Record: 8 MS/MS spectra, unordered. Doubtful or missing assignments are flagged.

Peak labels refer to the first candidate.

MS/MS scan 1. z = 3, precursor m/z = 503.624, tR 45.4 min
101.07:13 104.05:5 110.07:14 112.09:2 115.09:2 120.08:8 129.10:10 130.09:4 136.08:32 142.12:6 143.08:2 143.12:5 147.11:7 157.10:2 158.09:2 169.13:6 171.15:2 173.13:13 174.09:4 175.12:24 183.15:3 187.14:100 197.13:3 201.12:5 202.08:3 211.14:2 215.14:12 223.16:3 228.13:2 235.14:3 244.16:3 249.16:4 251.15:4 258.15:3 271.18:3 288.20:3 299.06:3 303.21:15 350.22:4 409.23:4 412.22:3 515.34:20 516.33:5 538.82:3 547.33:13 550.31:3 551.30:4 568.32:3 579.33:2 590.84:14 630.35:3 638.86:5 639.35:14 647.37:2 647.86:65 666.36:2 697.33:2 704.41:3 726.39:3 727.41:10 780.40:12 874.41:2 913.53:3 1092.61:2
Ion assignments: -
Putative peptide: not identified
Measured neutral mass: 1507.850 Da

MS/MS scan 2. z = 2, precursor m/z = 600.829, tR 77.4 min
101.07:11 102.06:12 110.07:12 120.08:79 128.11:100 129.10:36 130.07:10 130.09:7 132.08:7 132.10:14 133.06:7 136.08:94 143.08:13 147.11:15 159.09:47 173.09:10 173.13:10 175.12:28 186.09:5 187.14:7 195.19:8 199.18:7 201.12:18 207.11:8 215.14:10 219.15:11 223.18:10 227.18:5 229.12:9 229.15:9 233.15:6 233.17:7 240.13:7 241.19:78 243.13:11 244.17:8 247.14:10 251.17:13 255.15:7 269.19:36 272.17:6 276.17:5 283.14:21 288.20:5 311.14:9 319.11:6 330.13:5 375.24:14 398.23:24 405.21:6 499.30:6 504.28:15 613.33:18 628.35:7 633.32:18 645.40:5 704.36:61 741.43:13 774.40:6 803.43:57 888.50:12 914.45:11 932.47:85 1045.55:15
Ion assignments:
175.12  y1
276.17  y2
375.24  y3
504.28  y4
633.32  y5
704.36  y6
803.43  y7
932.47  y8
1045.55  y9
269.19  b2
398.23  b3
914.45  y8-H2O
251.17  b2-H2O
128.11  a1
241.19  a2
173.13  int VT-CO
201.12  int VT
215.14  int LE-CO
229.12  int EV
243.13  int LE
330.13  int AEE
102.06  imm. E
Putative peptide: [Acetyl]-LLEVAEEVTR
Reliability: 75%
Runners-up: none
Measured neutral mass: 1199.643 Da

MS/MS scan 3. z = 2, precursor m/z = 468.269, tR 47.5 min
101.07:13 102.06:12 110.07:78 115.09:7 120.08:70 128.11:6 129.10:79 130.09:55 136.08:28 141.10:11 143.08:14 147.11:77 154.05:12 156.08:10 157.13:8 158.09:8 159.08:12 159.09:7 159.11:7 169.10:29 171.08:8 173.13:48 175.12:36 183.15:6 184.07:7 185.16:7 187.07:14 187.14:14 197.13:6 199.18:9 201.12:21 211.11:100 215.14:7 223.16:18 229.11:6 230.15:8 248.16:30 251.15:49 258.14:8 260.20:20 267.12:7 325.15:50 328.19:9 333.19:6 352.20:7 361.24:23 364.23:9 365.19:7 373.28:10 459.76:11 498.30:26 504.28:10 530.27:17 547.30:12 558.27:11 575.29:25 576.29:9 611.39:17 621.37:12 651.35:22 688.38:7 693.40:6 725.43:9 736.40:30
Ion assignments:
147.11  y1
248.16  y2
361.24  y3
498.30  y4
611.39  y5
725.43  y6
211.11  b2
325.15  b3
575.29  b5
688.38  b6
129.10  y1-H2O
130.09  y1-NH3
230.15  y2-H2O
558.27  b5-NH3
547.30  a5
459.76  precursor-NH3++
187.14  int LT-CO
197.13  int LT-H2O
215.14  int LT
223.16  int LH-CO
251.15  int LH
352.20  int HLT
364.23  int LHL
110.07  imm. H
Putative peptide: LN[Ammonia-loss]NLHLTK
Reliability: 75%
Runners-up: none
Measured neutral mass: 934.523 Da

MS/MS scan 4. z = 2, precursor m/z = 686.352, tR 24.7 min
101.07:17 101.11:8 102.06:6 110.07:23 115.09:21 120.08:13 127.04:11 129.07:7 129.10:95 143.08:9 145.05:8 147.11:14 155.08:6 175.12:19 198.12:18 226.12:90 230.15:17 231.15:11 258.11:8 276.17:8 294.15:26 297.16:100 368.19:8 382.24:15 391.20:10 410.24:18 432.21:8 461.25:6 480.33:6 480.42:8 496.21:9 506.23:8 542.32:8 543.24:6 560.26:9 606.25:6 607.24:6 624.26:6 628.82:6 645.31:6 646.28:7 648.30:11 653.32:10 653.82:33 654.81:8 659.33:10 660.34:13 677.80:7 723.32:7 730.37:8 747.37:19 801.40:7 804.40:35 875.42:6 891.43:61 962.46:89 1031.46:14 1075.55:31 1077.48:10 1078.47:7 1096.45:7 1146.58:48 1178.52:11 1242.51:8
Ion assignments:
175.12  y1
461.25  y5
660.34  y8
747.37  y9
804.40  y10
891.43  y11
962.46  y12
1075.55  y13
1146.58  y14
226.12  b2
297.16  b3
410.24  b4
628.82  y15-H2O++
198.12  a2
382.24  a4
115.09  int AA-CO
129.07  int GA
143.08  int AA
101.07  imm. Q
Putative peptide: PQAIASGSGAASGAAR
Reliability: 99%
Runners-up: none
Mods: none | Intensity explained: 54% | Measured neutral mass: 1370.689 Da

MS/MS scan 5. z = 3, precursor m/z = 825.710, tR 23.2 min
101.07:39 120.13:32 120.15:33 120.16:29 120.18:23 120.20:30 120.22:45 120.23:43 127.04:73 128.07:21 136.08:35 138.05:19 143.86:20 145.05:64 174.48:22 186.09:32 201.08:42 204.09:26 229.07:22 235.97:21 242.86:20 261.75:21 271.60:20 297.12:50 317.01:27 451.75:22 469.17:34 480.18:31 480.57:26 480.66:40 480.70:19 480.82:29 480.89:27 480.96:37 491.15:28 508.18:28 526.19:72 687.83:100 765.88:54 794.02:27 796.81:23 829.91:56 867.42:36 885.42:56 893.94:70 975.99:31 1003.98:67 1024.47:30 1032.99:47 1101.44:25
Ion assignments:
867.42  y8
687.83  y13++
765.88  y14++
829.91  y15++
893.94  y16++
1003.98  y18++
186.09  b2
297.12  b3
469.17  b5
526.19  b6
885.42  y16-NH3++
508.18  b6-H2O
101.07  a1
136.08  imm. Y
Putative peptide: QGQ[Ammonia-loss]DGGYQQRPPGQQQGGHQQGR
Reliability: 20%
Runners-up: Q[Ammonia-loss]GQDGGYQQRPPGQQQGGHQQGR - 10%
Measured neutral mass: 2474.108 Da

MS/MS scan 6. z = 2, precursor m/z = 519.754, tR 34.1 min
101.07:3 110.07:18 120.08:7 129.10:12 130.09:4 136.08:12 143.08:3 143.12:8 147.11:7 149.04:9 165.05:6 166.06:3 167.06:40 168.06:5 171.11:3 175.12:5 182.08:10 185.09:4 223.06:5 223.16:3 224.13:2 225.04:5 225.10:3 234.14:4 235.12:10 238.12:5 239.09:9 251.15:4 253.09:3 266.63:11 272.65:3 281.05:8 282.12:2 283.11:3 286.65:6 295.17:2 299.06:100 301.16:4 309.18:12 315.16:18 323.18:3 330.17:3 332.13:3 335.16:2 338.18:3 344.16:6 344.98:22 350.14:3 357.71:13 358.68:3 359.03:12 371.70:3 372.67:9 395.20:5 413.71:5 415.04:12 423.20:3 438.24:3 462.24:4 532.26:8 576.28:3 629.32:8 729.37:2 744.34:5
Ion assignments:
182.08  y1
295.17  y2
576.28  y5
413.71  y7++
462.24  y8++
350.14  b3
344.16  b6++
744.34  b7
372.67  b7++
332.13  b3-H2O
335.16  b6-H2O++
185.09  a2
282.12  int SHG
338.18  int HIS
395.20  int ISHG
629.32  int PHISHG
110.07  imm. H
136.08  imm. Y
Putative peptide: DPHISHGIY
Reliability: 90%
Runners-up: none
Mods: none | Intensity explained: 20% | Measured neutral mass: 1037.493 Da

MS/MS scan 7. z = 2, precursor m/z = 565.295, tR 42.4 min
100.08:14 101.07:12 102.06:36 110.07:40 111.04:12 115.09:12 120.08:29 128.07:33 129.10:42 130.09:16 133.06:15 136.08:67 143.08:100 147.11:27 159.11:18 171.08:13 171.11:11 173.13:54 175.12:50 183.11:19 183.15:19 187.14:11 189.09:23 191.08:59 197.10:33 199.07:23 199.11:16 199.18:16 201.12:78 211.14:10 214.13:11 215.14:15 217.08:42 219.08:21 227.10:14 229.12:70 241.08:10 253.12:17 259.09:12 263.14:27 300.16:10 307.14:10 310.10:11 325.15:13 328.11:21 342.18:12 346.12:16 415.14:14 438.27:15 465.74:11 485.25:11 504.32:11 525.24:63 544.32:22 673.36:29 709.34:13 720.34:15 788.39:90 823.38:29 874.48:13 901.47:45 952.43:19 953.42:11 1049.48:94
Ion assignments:
175.12  y1
544.32  y4
673.36  y5
788.39  y6
901.47  y7
229.12  b2
201.12  a2
101.07  imm. Q
102.06  imm. E
Putative peptide: VEIN[Deamidated]EQQLR
Reliability: 99%
Runners-up: none
Mods: deamidation on N4 | Intensity explained: 25% | Measured neutral mass: 1128.575 Da

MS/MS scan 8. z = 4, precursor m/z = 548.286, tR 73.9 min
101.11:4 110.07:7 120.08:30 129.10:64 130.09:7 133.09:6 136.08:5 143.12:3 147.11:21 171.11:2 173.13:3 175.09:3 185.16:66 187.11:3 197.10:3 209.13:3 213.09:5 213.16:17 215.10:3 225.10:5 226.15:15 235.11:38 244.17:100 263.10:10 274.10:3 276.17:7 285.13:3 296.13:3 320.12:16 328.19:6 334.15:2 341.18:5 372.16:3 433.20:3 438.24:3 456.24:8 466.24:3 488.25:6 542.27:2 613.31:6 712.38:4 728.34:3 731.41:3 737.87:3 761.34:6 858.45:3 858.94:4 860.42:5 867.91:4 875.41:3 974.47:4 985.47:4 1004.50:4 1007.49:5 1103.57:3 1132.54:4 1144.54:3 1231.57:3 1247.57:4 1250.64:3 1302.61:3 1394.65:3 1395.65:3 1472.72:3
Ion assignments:
147.11  y1
244.17  y2
456.24  y4
731.41  y6
1004.50  y9
1103.57  y10
1250.64  y11
737.87  y13++
858.45  y16++
213.16  b2
328.19  b3
129.10  y1-H2O
130.09  y1-NH3
226.15  y2-H2O
341.18  y3-H2O
858.94  b16-H2O++
185.16  a2
143.12  int GL-CO
171.11  int GL
187.11  int VD-CO
197.10  int SH-CO
213.09  int PD
215.10  int VD
225.10  int SH
235.11  int DF-CO
263.10  int DF
274.10  int TGD
276.17  int FK
285.13  int HF
296.13  int ASH
320.12  int DFG
372.16  int SHF
433.20  int DFGL
488.25  int DFKP
101.11  imm. K
110.07  imm. H
120.08  imm. F
Putative peptide: LVDFGLASHFVTGDFKPDPK
Reliability: 99%
Runners-up: none
Mods: none | Intensity explained: 83% | Measured neutral mass: 2189.115 Da

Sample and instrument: organism=Drosophila melanogaster. Proteolysis was carried out with trypsin. Acquired on Q Exactive with HCD.